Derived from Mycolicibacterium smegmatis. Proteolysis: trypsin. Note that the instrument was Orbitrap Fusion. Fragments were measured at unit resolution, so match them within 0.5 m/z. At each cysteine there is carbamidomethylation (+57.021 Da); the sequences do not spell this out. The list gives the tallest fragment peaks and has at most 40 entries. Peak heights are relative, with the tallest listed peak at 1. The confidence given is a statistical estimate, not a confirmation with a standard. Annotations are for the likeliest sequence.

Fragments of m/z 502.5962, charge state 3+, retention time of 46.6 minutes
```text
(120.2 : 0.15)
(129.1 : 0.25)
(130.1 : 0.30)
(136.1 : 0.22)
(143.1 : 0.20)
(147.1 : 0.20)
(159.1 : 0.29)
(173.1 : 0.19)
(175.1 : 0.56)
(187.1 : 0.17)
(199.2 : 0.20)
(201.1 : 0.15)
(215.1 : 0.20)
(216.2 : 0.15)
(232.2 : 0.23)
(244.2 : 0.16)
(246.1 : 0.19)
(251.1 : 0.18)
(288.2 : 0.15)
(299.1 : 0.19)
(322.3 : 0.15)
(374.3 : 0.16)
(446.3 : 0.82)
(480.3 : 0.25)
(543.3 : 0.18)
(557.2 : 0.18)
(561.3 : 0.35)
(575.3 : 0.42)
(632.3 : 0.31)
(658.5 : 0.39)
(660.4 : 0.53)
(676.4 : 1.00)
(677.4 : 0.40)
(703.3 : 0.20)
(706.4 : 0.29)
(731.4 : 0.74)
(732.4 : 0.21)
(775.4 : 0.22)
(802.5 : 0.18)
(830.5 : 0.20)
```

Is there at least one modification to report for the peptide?
No, there is none to report.

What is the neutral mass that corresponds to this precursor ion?
1504.767 Da [(m/z − 1.00728) × 3].

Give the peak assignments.
- y1, 175.1
- a2, 244.2
- y2, 246.1
- y5 2+, 288.2
- y4, 446.3
- b5-H2O, 543.3
- b5, 561.3
- y5, 575.3
- b6, 660.4
- y6, 676.4
- y6 isotope, 677.4
- b7, 731.4
- b7 isotope, 732.4
- y7, 775.4
- b8, 830.5

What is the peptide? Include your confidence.
DRGMTVAVTESLAR - 99%

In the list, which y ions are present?
y1, y2, y4, y5, y6 and y7.

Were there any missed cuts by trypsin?
The enzyme failed to cut after R2, giving a count of 1.